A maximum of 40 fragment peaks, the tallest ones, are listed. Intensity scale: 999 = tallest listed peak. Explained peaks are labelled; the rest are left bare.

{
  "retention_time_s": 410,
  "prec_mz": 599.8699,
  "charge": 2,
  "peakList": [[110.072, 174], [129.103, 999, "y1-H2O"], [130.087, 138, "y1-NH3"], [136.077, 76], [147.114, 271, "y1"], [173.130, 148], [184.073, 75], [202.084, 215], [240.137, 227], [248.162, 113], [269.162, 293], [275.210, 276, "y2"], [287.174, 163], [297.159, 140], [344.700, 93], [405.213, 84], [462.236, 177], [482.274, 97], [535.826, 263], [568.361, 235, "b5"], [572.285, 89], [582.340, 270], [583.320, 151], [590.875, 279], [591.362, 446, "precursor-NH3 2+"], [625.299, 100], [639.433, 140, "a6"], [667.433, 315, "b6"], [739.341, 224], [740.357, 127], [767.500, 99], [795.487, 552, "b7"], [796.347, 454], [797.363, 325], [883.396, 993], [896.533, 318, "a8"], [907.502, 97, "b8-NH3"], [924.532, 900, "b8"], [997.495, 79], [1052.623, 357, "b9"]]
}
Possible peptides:
#1 RLLANVQEKK, probability 0.99
Molecular formula: C52H95N17O15
Monoisotopic mass: 1197.7194 Da
Precursor error: +4.9 ppm
Intensity explained: 48%
Bond coverage: 5 of 9
Protein match: Ferritin- like diiron domain protein (DEACI_0923, A0A8S0WWG6)
Protein positions: 123-132
Protein's organism: Acididesulfobacillus acetoxydans
Apparently also in the isolation window: GGSISGGGYGSGGGK (2+), giving b3 = 202.084 | y5 = 405.213 | y6 = 462.236 | y7 = 625.299 | y9 = 739.341 | y11 = 883.396

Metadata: Taxonomy: Acididesulfobacillus acetoxydans. Sample conditions: strain: DSM 29876; material: cells; medium: anoxic basal medium with glycerol and yeast extract; time: mid-exponential phase; treatment: sulfate as electron acceptor (20 mM sulfate). Protein digestion was performed with trypsin. The instrument was Orbitrap Exploris 480, and the fragmentation method was HCD.